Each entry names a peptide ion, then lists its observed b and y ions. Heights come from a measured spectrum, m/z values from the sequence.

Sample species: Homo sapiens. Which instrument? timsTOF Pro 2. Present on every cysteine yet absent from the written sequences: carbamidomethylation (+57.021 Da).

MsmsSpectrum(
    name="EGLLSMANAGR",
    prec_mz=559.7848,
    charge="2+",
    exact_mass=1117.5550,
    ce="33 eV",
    ions=[
    (232.1404,0.081,"y(2)"),
    (300.1554,0.146,"b(3)"),
    (303.1775,0.051,"y(3)"),
    (417.2205,0.085,"y(4)"),
    (488.2576,0.192,"y(5)"),
    (500.2715,0.043,"b(5)"),
    (619.2980,0.443,"y(6)"),
    (631.3120,0.060,"b(6)"),
    (702.3491,0.032,"b(7)"),
    (706.3301,1.000,"y(7)"),
    (819.4141,0.143,"y(8)"),
    (887.4291,0.020,"b(9)"),
    (932.4982,0.034,"y(9)"),
    (989.5197,0.046,"y(10)")
]
)

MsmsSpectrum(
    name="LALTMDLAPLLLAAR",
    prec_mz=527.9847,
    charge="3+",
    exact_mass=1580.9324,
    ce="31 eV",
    ions=[
    (317.1932,0.289,"y(3)"),
    (377.2527,0.459,"y(7)++"),
    (399.2602,0.278,"b(4)"),
    (430.2773,0.830,"y(4)"),
    (543.3613,0.495,"y(5)"),
    (645.3276,0.309,"b(6)"),
    (656.4454,0.448,"y(6)"),
    (753.4981,1.000,"y(7)"),
    (758.4117,0.299,"b(7)"),
    (824.5353,0.253,"y(8)"),
    (829.4488,0.381,"b(8)"),
    (937.6193,0.309,"y(9)"),
    (1039.5856,0.289,"b(10)"),
    (1052.6462,0.170,"y(10)"),
    (1284.7344,0.098,"y(12)")
]
)

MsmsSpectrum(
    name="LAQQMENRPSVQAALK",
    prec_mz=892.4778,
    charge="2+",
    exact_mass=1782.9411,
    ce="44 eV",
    ions=[
    (260.1969,0.460,"y(2)"),
    (313.1870,0.707,"b(3)"),
    (402.2711,0.220,"y(4)"),
    (441.2456,1.000,"b(4)"),
    (530.3297,0.320,"y(5)"),
    (572.2861,0.300,"b(5)"),
    (701.3287,0.900,"b(6)"),
    (813.4829,0.480,"y(8)"),
    (969.5840,0.280,"y(9)"),
    (971.4727,0.793,"b(8)"),
    (1155.5575,0.473,"b(10)"),
    (1212.6696,0.347,"y(11)"),
    (1254.6260,0.327,"b(11)"),
    (1343.7100,0.093,"y(12)"),
    (1453.7217,0.360,"b(13)"),
    (1471.7686,0.373,"y(13)")
]
)

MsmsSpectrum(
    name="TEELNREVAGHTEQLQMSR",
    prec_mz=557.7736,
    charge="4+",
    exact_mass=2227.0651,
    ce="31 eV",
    ions=[
    (262.1510,0.415,"y(2)"),
    (360.1401,0.429,"b(3)"),
    (393.1915,0.330,"y(3)"),
    (486.2433,0.618,"b(8)++"),
    (521.2501,0.727,"y(4)"),
    (565.2746,0.632,"y(9)++"),
    (593.7853,0.368,"y(10)++"),
    (618.8020,0.113,"b(11)++"),
    (629.3038,0.401,"y(11)++"),
    (634.3341,0.759,"y(5)"),
    (669.3259,0.604,"b(12)++"),
    (678.8381,0.604,"y(12)++"),
    (762.3927,0.651,"y(6)"),
    (797.8764,1.000,"b(14)++"),
    (854.4185,0.420,"b(15)++"),
    (891.4353,0.250,"y(7)"),
    (918.4478,0.292,"b(16)++"),
    (992.4830,0.528,"y(8)"),
    (999.4947,0.217,"y(17)++"),
    (1099.5378,0.340,"b(10)")
]
)

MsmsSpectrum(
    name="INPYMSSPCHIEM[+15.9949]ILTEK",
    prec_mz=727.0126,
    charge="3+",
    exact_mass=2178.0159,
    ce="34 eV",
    ions=[
    (325.1870,0.358,"b(3)"),
    (488.2504,0.155,"b(4)"),
    (490.2871,0.299,"y(4)"),
    (603.3712,0.199,"y(5)"),
    (619.2908,0.199,"b(5)"),
    (693.8414,0.461,"y(11)++"),
    (737.3574,0.144,"y(12)++"),
    (750.4066,0.258,"y(6)"),
    (780.8735,0.509,"y(13)++"),
    (846.3937,0.306,"y(14)++"),
    (879.4492,0.081,"y(7)"),
    (927.9254,0.435,"y(15)++"),
    (976.4517,1.000,"y(16)++"),
    (992.5333,0.432,"y(8)"),
    (1033.4733,0.332,"y(17)++"),
    (1386.6755,0.122,"y(11)")
]
)

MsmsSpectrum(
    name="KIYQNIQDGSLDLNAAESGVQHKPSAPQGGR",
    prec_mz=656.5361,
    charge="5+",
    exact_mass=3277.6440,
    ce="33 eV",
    ions=[
    (405.2496,0.716,"b(3)"),
    (703.3684,1.000,"y(14)++"),
    (760.4352,0.475,"b(6)"),
    (769.3951,0.156,"y(8)"),
    (803.4083,0.589,"y(16)++"),
    (838.9268,0.589,"y(17)++"),
    (895.9482,0.553,"y(18)++"),
    (897.4901,0.426,"y(9)")
]
)

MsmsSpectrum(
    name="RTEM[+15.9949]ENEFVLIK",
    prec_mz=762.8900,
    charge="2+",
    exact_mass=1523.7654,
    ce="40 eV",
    ions=[
    (260.1969,0.568,"y(2)"),
    (373.2809,0.849,"y(3)"),
    (387.1987,0.475,"b(3)"),
    (472.3493,0.396,"y(4)"),
    (534.2341,0.770,"b(4)"),
    (619.4178,0.647,"y(5)"),
    (663.2767,0.072,"b(5)"),
    (906.3622,0.568,"b(7)"),
    (1053.4305,0.633,"b(8)"),
    (1152.4990,1.000,"b(9)"),
    (1265.5830,0.367,"b(10)"),
    (1267.6239,0.173,"y(10)"),
    (1378.6671,0.410,"b(11)")
]
)

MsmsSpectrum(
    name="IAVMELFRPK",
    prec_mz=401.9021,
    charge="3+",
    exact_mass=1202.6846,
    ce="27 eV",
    ions=[
    (244.1656,0.622,"y(2)"),
    (400.2667,0.496,"y(3)"),
    (460.7548,0.522,"y(7)++"),
    (545.8075,0.270,"y(9)++"),
    (547.3351,0.919,"y(4)"),
    (660.4191,1.000,"y(5)"),
    (789.4617,0.658,"y(6)"),
    (920.5023,0.757,"y(7)"),
    (1019.5707,0.459,"y(8)")
]
)

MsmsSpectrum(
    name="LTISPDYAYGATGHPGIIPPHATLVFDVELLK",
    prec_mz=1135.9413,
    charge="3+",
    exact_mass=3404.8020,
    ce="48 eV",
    ions=[
    (601.3920,0.647,"y(5)"),
    (789.9481,1.000,"y(14)++"),
    (914.4674,0.639,"b(18)++"),
    (980.0693,0.500,"y(18)++"),
    (1077.1095,0.942,"y(20)++"),
    (1247.7246,0.508,"y(11)"),
    (1310.6263,0.558,"b(13)"),
    (1390.2445,0.877,"y(26)++"),
    (1496.2844,0.647,"y(28)++")
]
)